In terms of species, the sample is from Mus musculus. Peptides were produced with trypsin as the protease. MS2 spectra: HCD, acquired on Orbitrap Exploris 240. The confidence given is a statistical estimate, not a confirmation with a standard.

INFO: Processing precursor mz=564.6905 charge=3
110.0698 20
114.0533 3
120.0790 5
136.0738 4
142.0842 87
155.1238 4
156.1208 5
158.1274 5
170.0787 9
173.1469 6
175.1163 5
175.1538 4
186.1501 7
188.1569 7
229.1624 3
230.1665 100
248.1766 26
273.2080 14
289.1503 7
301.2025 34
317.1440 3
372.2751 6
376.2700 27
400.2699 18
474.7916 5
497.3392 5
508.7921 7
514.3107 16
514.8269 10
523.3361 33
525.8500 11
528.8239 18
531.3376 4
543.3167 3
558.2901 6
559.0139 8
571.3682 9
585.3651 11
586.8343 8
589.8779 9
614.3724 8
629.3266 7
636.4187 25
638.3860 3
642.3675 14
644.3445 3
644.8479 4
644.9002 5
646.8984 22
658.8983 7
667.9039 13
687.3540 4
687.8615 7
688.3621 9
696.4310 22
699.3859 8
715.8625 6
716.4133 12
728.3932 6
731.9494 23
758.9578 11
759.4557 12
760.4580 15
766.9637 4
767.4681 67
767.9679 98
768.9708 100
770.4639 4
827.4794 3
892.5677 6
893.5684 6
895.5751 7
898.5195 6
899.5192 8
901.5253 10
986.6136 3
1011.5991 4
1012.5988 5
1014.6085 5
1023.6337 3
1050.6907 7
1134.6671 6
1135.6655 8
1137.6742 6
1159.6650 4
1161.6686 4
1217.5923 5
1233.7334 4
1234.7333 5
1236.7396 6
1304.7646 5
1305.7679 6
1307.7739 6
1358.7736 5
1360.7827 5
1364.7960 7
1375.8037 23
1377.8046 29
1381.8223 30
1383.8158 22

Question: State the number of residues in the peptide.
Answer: 9 amino acid residues.

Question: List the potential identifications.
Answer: [+229.1629]-AVNQGK[+229.1629]IFK[+229.1629], almost certain

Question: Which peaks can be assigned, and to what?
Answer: y1 = 376.2700 | y2 = 523.3361 | y3 = 636.4187 | y4^2 = 497.3392 | y5 = 1050.6907 | y5^2 = 525.8500 | y6^2 = 589.8779 | y7^2 = 646.8984 | y8^2 = 696.4310 | b1 = 301.2025 | b2 = 400.2699 | b3 = 514.3107 | b4 = 642.3675 | b5 = 699.3859 | b6^2 = 528.8239 | b7^2 = 585.3651 | b8^2 = 658.8983 | y7-NH3^2 = 638.3860 | a1 = 273.2080 | a2 = 372.2751 | a4 = 614.3724 | parent-NH3^3 = 559.0139 | immonium F = 120.0790 | whole tag = 230.1665

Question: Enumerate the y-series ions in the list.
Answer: y1, y2, y3, y4, y5, y6, y7 and y8.

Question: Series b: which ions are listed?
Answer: b1, b2, b3, b4, b5, b6, b7 and b8.

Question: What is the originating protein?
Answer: Elongation factor 1-gamma (Eef1g, Q9D8N0), residues 429 to 437.

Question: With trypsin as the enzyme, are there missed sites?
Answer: Yes; the enzyme missed 1, after K6.